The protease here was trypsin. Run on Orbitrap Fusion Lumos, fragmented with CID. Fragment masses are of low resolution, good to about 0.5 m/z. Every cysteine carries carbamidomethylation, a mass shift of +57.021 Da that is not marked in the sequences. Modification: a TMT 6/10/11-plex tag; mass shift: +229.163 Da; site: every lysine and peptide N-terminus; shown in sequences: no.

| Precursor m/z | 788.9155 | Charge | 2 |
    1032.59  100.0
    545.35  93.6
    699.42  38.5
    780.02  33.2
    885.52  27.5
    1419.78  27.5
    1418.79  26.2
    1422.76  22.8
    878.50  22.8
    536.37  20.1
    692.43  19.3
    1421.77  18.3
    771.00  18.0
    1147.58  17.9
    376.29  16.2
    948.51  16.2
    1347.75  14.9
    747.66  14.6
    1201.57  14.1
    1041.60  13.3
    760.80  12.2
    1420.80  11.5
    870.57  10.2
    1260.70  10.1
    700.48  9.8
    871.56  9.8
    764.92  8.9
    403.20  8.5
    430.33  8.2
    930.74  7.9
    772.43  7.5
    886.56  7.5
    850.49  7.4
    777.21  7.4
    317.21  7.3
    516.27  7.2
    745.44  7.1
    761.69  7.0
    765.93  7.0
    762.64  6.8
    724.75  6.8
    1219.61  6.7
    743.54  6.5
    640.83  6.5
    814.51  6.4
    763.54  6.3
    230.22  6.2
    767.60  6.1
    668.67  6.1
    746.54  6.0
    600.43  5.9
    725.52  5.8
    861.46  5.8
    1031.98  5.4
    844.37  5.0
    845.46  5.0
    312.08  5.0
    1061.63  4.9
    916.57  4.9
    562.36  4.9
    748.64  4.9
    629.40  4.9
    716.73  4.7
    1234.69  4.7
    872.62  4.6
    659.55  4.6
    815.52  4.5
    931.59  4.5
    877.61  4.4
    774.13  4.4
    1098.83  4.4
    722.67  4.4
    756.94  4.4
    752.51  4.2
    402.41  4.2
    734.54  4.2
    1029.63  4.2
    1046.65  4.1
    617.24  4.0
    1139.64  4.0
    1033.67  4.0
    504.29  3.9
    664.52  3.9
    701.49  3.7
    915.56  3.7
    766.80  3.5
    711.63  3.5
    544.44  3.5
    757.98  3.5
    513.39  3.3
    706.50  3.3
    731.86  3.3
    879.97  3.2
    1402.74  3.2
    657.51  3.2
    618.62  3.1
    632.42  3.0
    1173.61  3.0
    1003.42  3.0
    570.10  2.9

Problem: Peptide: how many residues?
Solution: 8 residues.

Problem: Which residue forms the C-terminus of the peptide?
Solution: K = lysine.

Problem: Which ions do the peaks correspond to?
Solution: y1 = 376.29, y2 = 536.37, y3 = 699.42, y4 = 885.52, y5 = 1032.59, y6 = 1147.58, y7 = 1260.70, b1 = 317.21, b2 = 430.33, b3 = 545.35, b4 = 692.43, b5 = 878.50, b6 = 1041.60, b7 = 1201.57, a2 = 402.41, a5 = 850.49, a7 = 1173.61, p-H2O^2+ = 780.02, y3 isotope = 700.48, y4 isotope = 886.56, y5 isotope = 1033.67

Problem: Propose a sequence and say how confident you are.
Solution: SLDFWYCK (firm, 99%)

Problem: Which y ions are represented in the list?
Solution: y1, y2, y3, y4, y5, y6 and y7.